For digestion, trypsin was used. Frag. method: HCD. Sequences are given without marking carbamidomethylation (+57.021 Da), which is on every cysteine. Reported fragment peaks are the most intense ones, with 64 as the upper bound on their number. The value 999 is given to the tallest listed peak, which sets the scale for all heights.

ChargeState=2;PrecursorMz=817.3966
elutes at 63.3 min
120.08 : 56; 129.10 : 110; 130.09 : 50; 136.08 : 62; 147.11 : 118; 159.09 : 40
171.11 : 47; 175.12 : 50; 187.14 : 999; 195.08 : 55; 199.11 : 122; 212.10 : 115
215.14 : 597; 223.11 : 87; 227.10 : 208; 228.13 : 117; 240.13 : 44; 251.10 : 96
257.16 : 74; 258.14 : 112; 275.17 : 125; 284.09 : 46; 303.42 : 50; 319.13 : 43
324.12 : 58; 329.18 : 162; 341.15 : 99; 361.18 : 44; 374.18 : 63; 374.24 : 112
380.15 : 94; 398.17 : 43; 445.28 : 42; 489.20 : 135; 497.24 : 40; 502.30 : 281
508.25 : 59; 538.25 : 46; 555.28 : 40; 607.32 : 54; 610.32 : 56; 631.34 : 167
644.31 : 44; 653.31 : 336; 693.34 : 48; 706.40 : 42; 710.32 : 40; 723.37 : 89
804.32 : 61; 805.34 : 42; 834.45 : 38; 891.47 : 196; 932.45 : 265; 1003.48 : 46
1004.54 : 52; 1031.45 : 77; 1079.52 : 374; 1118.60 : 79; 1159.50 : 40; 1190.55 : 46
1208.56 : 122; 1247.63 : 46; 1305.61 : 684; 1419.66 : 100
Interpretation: TLNPEFDWEGAVQK
Est. probability: 99%
Calculated mass: 1632.7784 Da | Matched intensity: 76% | Backbone bonds with an ion: 11 of 13 | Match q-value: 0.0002
Ions assigned: 147.11 = y1 | 275.17 = y2 | 374.24 = y3 | 445.28 = y4 | 502.30 = y5 | 631.34 = y6 | 932.45 = y8 | 1079.52 = y9 | 1208.56 = y10 | 1305.61 = y11 | 653.31 = y11^2 | 1419.66 = y12 | 215.14 = b2 | 329.18 = b3 | 555.28 = b5 | 129.10 = y1-18 | 130.09 = y1-17 | 257.16 = y2-18 | 258.14 = y2-17 | 1190.55 = y10-18 | 644.31 = y11-18^2 | 538.25 = b5-17 | 187.14 = a2 | 171.11 = int AV | 199.11 = int PE-28 | 212.10 = int NP | 227.10 = int PE | 228.13 = int LN | 341.15 = int NPE | 489.20 = int PEFD | 804.32 = int PEFDWE | 120.08 = F immonium | 159.09 = W immonium